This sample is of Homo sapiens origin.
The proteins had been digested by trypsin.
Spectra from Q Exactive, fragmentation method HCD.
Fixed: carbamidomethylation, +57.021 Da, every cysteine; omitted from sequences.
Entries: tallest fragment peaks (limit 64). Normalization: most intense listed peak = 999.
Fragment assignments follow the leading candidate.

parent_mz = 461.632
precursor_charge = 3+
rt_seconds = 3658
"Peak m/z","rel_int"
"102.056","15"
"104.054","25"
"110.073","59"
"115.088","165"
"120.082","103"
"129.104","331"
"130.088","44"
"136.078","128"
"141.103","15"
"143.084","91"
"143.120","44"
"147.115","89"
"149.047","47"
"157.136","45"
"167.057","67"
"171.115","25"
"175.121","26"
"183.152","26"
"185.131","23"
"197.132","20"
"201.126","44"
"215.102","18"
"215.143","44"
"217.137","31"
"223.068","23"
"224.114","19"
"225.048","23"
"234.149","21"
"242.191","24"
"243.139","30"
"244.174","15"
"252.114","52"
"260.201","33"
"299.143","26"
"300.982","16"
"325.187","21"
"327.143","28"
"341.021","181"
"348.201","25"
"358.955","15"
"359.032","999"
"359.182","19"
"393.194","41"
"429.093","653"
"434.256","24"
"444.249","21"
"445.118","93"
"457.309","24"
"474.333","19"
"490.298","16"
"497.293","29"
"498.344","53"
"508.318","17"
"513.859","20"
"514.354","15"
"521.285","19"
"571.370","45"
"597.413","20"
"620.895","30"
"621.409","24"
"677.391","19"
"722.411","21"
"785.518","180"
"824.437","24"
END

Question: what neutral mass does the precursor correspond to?
1381.874 Da, where the mass equals 3 times (m/z − 1.00728).

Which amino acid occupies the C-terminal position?
Lysine, symbol K.

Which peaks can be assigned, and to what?
m/z 147.115: y1 +K
m/z 260.201: y2 +I
m/z 474.333: y4 +TI
m/z 785.518: y7 +PTL
m/z 457.309: y8^2 +K
m/z 513.859: y9^2 +L
m/z 571.370: y10^2 +D
m/z 620.895: y11^2 +V
m/z 143.084: b2 +AA
m/z 348.201: b7^2
m/z 129.104: y1-H2O
m/z 130.088: y1-NH3
m/z 242.191: y2-H2O
m/z 677.391: b7-H2O
m/z 497.293: b10-NH3^2
m/z 115.088: a2

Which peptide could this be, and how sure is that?
AAVDLKPTLTIIK - 99%

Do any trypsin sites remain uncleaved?
None were missed.

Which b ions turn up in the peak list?
b2 and b7.

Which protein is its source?
Protein C-ets-1 (ETS1, P14921), residues 3 to 15.

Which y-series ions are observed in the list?
y1, y2, y4, y7, y8, y9, y10 and y11.